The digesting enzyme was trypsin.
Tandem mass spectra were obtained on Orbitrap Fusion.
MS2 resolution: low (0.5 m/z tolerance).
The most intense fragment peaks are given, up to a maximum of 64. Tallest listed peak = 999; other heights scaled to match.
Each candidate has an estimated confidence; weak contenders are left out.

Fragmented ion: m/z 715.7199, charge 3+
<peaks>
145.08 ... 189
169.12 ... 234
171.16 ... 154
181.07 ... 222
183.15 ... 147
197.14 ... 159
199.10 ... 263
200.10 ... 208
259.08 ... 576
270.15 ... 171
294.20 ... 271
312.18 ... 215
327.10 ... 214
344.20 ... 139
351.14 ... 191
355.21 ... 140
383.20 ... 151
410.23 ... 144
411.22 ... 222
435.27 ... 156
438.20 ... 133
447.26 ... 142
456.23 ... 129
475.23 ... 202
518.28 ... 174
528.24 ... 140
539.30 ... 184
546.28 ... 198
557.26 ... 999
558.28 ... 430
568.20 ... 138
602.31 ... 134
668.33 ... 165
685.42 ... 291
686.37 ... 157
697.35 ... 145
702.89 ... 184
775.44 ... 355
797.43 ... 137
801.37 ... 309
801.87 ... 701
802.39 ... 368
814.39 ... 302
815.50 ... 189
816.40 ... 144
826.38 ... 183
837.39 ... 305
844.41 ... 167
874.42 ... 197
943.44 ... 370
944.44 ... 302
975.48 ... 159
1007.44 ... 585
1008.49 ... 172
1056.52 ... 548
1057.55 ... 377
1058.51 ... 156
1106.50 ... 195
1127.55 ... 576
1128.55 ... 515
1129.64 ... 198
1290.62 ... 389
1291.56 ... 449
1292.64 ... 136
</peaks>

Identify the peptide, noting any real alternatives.
  SGNLTAPTLYALEEKPALEK | 99%

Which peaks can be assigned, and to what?
b2	145.08
b3	259.08
b5-NH3	456.23
y5-H2O	539.30
y5	557.26
y5+i	558.28
b12(2+)	602.31
y6-NH3	668.33
y6	685.42
y6+i	686.37
y7-NH3	797.43
y14(2+)	801.87
y7	814.39
y7+i	815.50
y15(2+) or b9-H2O	837.39
y8	943.44
y9	1056.52
y9+i	1057.55
y10	1127.55
y10+i	1128.55
y11	1290.62

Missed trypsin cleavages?
None.

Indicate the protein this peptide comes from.
Trans-hexaprenyltranstransferase (Tery_0157, Q11A23), residues 237 to 256.

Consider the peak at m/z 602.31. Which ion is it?
It is b12(2+) at m/z 602.31: the first 12 residues (SGNLTAPTLYAL), charge 2+.

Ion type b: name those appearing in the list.
b2, b3 and b12.